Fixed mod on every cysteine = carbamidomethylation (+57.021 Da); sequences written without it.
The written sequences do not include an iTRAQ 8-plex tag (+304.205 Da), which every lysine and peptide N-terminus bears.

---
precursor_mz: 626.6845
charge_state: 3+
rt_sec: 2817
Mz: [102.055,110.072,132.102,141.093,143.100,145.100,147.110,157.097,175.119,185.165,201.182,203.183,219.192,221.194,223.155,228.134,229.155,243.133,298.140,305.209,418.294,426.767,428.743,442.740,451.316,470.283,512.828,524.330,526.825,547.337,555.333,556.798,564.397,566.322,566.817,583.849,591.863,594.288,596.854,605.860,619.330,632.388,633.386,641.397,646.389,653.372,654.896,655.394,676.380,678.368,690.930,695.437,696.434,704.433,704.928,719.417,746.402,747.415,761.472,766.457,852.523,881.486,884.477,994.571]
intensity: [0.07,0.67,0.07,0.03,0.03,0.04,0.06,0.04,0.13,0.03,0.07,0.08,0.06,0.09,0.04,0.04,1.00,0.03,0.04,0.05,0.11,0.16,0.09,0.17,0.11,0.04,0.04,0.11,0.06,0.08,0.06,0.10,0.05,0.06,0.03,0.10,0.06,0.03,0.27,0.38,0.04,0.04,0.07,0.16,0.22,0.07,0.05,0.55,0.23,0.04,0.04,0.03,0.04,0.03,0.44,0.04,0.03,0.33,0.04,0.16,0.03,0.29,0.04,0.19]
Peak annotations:
175.12: y1 +R
524.33: y4 +HVL
653.37: y5 +E
766.46: y6 +L
881.49: y7 +D
994.57: y8 +I
566.32: y9(2+) +H
418.29: b1 +L
547.34: b2 +E
676.38: b3 +E
747.42: b4 +A
884.48: b5 +H
442.74: b5(2+)
556.80: b7(2+) +ID
746.40: b10(2+) +LEH
102.06: imm(E)
110.07: imm(H)
Best match: LEEAHIDLEHVLR (99%)
Modifications: only the fixed ones
Elemental formula: C76[13C]7H136N23[15N]O25
Calculated mass: 1877.0314 Da
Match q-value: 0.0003
Protein: DnaJ-like protein subfamily C member 3 (C7M84_008963, A0A3R7SS71)
Organism: Penaeus vannamei
Stretches of unproven order: V11-L12

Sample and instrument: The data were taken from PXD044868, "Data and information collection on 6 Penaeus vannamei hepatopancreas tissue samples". Sample: Penaeus vannamei. Sample details: material: hepatopancreas; treatment: white spot syndrome virus infection; time: 12 h post infection. Proteolysis: trypsin. Instrument = Q Exactive HF.